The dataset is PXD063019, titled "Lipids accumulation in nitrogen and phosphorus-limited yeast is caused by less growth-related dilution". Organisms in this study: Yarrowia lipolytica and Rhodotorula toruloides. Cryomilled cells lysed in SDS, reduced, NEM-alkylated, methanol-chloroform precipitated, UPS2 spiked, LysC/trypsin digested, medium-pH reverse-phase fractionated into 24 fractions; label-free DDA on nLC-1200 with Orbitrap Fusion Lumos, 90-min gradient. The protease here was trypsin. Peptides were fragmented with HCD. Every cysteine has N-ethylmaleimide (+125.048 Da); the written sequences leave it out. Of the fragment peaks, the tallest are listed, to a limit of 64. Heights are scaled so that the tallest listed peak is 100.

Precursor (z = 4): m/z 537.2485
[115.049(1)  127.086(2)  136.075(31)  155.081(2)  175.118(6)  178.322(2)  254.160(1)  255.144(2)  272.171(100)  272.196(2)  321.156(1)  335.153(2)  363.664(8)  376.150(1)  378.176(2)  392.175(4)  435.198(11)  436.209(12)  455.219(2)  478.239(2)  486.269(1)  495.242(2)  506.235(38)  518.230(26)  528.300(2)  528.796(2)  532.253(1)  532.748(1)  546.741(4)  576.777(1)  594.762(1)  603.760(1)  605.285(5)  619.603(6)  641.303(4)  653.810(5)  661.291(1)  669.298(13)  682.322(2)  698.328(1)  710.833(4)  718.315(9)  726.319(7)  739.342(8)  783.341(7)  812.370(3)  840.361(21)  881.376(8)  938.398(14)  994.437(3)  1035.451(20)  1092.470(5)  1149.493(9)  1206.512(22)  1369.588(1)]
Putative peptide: RYDAYGGGPGYGERPYDPR
Chance of being right: 99%
Formula: C95H132N28O30
Monoisotopic mass: 2144.9664 Da
Precursor mass error: -0.7 ppm
Intensity explained: 69%
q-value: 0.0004
Protein: BY PROTMAP: gi|472582411|gb|EMS20097.1| transformer-SR ribonucleoprotein [Rhodosporidium toruloides NP11] gi|647402461|emb|CDR48717.1| RHTO0S19e03136g1_1 [Rhodosporidium toruloides] (FGENESH: predicted gene_13.265, A0A0K3CLN8)
Residues the ladder does not order: R1-D3, G12-D17
Fragment annotation: 115.049 (int(GG)) | 127.086 (int(GP-CO)) | 136.075 (Imm-Y) | 155.081 (int(GP)) | 175.118 (y1) | 254.160 (y2-H2O) | 255.144 (y2-NH3) | 272.171 (y2) | 335.153 (b5(2+)) | 363.664 (b6(2+)) | 376.150 (int(PYD)) | 392.175 (b7(2+)) | 435.198 (b3) | 436.209 (y11(3+)) | 455.219 (y12(3+)) | 478.239 (a4) | 495.242 (y8(2+)) | 506.235 (b4) | 532.253 (y4-H2O) | 532.748 (parent-H2O(4+)) | 576.777 (y9(2+)) | 605.285 (y10(2+)) | 641.303 (a5) | 653.810 (y11(2+)) | 669.298 (b5) | 682.322 (y12(2+)) | 698.328 (a6) | 710.833 (y13(2+)) | 726.319 (b6) | 739.342 (y14(2+)) | 783.341 (b7) | 812.370 (a8) | 840.361 (b8) | 994.437 (b10)